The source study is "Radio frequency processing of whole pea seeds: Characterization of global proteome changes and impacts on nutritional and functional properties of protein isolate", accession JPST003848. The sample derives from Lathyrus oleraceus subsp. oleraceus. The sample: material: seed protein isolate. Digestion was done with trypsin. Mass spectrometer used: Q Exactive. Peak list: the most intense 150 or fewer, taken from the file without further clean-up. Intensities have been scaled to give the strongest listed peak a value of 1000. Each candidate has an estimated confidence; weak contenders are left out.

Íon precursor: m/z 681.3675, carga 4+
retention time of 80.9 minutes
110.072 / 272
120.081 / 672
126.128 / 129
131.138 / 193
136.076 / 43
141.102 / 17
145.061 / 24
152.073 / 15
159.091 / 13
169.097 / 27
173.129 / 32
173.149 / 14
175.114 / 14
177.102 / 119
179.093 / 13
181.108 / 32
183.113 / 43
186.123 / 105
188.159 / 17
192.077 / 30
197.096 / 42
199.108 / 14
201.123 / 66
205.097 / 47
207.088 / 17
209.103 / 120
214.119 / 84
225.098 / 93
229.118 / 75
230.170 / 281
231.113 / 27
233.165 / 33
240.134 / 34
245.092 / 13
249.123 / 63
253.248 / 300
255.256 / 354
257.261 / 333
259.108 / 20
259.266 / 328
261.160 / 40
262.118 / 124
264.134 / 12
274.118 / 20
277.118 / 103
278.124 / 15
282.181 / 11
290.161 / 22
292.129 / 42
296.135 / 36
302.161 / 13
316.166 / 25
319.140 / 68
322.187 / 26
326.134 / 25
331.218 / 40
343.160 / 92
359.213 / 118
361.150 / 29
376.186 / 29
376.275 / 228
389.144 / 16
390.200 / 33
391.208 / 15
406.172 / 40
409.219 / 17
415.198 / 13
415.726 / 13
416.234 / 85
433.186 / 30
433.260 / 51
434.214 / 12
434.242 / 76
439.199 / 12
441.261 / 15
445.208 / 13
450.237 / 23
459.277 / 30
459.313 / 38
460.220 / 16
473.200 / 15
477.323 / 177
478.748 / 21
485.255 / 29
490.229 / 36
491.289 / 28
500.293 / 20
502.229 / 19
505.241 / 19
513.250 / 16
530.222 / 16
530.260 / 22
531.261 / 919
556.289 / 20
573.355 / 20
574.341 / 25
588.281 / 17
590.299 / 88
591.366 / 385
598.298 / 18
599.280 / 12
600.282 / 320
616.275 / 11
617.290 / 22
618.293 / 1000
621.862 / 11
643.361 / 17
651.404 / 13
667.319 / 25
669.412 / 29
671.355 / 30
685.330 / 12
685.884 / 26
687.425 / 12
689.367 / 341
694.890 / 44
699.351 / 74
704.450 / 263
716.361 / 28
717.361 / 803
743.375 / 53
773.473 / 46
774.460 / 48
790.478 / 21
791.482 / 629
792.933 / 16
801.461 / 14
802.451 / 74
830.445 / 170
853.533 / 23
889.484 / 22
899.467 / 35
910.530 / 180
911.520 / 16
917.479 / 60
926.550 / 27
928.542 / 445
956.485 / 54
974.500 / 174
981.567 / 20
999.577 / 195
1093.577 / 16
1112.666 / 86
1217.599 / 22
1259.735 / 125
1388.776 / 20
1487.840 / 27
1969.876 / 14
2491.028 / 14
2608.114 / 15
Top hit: (+229.16)-EGN(+0.98)SVLSGFNVEFLAHSLNTK(+229.16) (very strong, 99%)
Modified residues: a TMT 6/10/11-plex tag on the N-terminus, deamidation on N3 and a TMT 6/10/11-plex tag on K21 | Theoretical neutral mass: 2721.4379 Da | Precursor error: +1.1 ppm | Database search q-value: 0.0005 | Measured neutral mass: 2721.441 Da | Order taken from the database: F9-N10
Labelled peaks:
ion	m/z
H immonium	110.072
F immonium	120.081
reporter	126.128
reporter	131.138
int. SG	145.061
int. LS-CO	173.129
int. GF-CO	177.102
int. AH-CO	181.108
int. LS-H2O	183.113
int. NV-CO	186.123
int. LS	201.123
int. GF	205.097
int. HS-H2O	207.088
int. AH	209.103
int. NV	214.119
int. HS	225.098
int. VE	229.118
whole tag	230.170
int. FL-CO	233.165
int. EF-CO	249.123
int. EF-H2O	259.108
int. FL	261.160
int. FN	262.118
int. SGF-H2O	274.118
int. EF	277.118
int. AHS-H2O	278.124
int. SGF	292.129
int. AHS	296.135
int. GFN	319.140
int. LAH	322.187
a(1)	331.218
int. NVE	343.160
b(1)	359.213
int. VEF	376.186
y(1)	376.275
int. EFL	390.200
int. SGFN	406.172
int. LAHS	409.219
b(2)	416.234
y(2)-H2O	459.313
y(2)	477.323
int. FNVE	490.229
y(7)-H2O 2+	491.289
y(7) 2+	500.293
b(3)-H2O	513.250
b(3)	531.261
y(3)-H2O	573.355
y(3)-NH3	574.341
a(4)	590.299
y(3)	591.366
b(4)-H2O	600.282
b(4)	618.293
y(10)-H2O 2+	685.884
y(4)-NH3	687.425
a(5)	689.367
y(10) 2+	694.890
b(5)-H2O	699.351
y(4)	704.450
b(5)	717.361
y(5)-H2O	773.473
y(5)-NH3	774.460
y(5)	791.482
y(12)-NH3 2+	792.933
a(6)	802.451
b(6)	830.445
a(7)	889.484
b(7)-H2O	899.467
y(6)-H2O	910.530
y(6)-NH3	911.520
b(7)	917.479
y(6)	928.542
b(8)-H2O	956.485
b(8)	974.500
y(7)-H2O	981.567
y(7)	999.577
y(8)	1112.666
b(10)-H2O	1217.599
y(9)	1259.735
y(10)	1388.776
y(11)	1487.840